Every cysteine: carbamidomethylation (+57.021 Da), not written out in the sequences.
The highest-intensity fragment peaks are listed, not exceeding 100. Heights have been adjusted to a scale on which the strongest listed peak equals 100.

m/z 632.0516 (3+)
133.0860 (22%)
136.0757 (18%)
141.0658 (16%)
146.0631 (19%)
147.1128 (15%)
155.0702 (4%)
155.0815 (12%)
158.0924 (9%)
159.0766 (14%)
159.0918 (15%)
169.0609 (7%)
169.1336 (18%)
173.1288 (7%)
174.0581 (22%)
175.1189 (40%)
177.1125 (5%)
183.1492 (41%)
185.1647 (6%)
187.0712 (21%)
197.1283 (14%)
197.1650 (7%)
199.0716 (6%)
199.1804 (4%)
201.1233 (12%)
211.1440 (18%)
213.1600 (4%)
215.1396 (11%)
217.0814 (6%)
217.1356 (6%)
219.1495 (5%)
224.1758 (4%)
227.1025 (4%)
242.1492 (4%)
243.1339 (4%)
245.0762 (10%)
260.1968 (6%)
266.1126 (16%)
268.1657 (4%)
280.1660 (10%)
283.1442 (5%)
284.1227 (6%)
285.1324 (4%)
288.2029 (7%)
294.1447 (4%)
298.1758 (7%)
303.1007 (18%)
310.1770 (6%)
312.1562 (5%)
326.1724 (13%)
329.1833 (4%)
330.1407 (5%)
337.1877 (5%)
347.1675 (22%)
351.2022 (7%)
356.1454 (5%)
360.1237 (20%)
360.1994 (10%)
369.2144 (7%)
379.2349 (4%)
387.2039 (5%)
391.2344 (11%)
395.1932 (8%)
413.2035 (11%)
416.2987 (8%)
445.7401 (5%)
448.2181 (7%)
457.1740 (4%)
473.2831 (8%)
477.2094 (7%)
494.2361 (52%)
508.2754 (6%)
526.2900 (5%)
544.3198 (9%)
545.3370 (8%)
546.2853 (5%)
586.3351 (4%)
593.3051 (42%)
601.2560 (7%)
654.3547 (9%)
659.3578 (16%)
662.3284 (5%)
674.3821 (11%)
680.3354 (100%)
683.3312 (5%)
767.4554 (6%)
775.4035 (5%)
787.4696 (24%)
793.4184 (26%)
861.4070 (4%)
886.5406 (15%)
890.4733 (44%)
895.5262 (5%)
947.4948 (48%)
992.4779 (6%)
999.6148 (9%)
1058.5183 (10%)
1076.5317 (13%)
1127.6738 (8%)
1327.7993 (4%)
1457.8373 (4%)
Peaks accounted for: 147.11: y1 +K | 416.30: y3 +LR | 545.34: y4 +E | 674.38: y5 +E | 787.47: y6 +L | 886.54: y7 +V | 999.61: y8 +I | 1127.67: y9 +Q | 1327.80: y11 +SI | 767.46: b7 | 895.53: b8 +Q | 329.18: y5-NH3 2+ | 224.18: b2-H2O | 211.14: b4-NH3 2+
Match: KLPVESIQIVLEELRK [90%]
Modified residues: none
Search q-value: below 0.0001
Protein match: Vacuolar protein-sorting-associated protein 25 (VPS25, Q9BRG1)
Position in protein: 68-83
Taxon: Homo sapiens
Observed mass: 1893.133 Da
Stretches of unproven order: K1-E5, S6-I7, L14-R15
Probably mixed in: KACLIFFDEIDAIGGAR (3+), giving 175.12: y1 | 360.20: y4 | 473.28: y5 | 544.32: y6 | 586.34: b5

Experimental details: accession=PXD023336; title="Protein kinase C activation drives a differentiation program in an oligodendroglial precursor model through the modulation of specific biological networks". Sample species: Homo sapiens. Conditions of this sample: strain: MO3.13 oligodendroglial cell line; material: cells; treatment: untreated control; medium: DMEM high glucose with 10% FBS. Proteolysis was carried out with trypsin. Precursors were fragmented using HCD; instrument: Q Exactive.